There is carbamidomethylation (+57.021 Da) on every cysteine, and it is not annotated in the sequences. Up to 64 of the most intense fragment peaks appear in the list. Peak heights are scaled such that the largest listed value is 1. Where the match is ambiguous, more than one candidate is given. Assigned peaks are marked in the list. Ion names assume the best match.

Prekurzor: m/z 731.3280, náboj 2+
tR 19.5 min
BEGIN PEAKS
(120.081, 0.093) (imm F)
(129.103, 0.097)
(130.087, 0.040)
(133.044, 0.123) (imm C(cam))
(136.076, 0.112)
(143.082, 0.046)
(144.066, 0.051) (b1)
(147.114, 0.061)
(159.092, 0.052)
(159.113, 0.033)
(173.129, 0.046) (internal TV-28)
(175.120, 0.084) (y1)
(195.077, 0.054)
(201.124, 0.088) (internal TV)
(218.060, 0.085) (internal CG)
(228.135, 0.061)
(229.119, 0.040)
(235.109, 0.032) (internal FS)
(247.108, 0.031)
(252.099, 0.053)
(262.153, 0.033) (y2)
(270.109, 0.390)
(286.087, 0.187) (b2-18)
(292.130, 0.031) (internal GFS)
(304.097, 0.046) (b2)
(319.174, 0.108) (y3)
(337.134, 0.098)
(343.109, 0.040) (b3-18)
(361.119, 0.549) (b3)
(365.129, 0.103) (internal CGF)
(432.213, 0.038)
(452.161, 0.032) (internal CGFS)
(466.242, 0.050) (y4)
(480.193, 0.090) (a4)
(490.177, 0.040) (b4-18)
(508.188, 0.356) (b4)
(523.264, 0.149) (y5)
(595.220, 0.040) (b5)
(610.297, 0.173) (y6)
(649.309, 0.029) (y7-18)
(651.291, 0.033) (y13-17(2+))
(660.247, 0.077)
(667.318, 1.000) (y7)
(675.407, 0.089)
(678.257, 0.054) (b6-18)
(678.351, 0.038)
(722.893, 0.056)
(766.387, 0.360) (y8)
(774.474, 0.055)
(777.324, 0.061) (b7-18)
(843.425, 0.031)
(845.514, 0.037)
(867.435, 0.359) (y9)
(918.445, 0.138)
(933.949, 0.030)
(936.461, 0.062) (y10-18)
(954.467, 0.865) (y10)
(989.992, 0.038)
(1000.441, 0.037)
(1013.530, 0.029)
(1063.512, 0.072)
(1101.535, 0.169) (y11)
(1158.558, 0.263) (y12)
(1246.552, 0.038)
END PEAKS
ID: [Acetyl]-TCGFSTVGSGFGSR
Assignment confidence: almost certain
Close rivals: -
PTMs: acetylation on the N-terminus; Molecular formula: C61H92N18O22S; Mass error: +4.1 ppm; Intensity explained: 75%; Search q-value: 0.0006

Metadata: Cleaved with trypsin. Peptides were fragmented with HCD and the spectra were recorded on Orbitrap Fusion Lumos.